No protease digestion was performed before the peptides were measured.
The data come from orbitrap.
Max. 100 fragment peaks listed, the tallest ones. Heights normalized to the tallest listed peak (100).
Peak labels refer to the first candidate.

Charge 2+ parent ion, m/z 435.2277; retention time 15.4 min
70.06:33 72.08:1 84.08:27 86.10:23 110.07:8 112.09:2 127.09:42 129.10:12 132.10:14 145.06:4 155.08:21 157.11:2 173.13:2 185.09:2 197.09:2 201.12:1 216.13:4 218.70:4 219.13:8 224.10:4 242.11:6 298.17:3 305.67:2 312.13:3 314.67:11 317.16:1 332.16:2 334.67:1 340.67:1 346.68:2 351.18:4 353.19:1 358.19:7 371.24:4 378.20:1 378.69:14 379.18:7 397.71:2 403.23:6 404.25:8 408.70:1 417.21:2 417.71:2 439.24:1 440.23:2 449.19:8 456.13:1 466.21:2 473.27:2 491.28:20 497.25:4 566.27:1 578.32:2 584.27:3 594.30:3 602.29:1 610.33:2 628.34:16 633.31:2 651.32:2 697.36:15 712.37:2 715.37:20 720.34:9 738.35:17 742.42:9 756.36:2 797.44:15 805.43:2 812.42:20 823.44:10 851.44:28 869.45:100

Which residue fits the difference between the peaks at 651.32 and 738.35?
Gap: 87.03 | Match: serine (S) | Residue mass: 87.03

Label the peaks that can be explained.
y1 132.10, y2 219.13, y4 404.25, y5 491.28, y6 628.34, y6(2+) 314.67, y7 715.37, y7(2+) 358.19, y8 812.42, b2 155.08, b3 242.11, b4 379.18, b5 466.21, b6 594.30, b7 651.32, b8 738.35, y2-18 201.12, y5-18 473.27, y6-18 610.33, y6-18(2+) 305.67, y7-18 697.36, y8-18(2+) 397.71, b3-18 224.10, b7-18 633.31, b7-18(2+) 317.16, b8-18 720.34, a2 127.09, a4 351.18, prec 869.45, internal-GS 145.06, internal-PS 185.09, internal-SK 216.13, internal-SHS 312.13, internal-HSK 353.19, internal-SHSK 440.23, immonium P 70.06, immonium K-17 84.08, immonium L/I 86.10, immonium H 110.07

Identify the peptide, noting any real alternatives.
* GPSHSKGSL (prob. 0.99)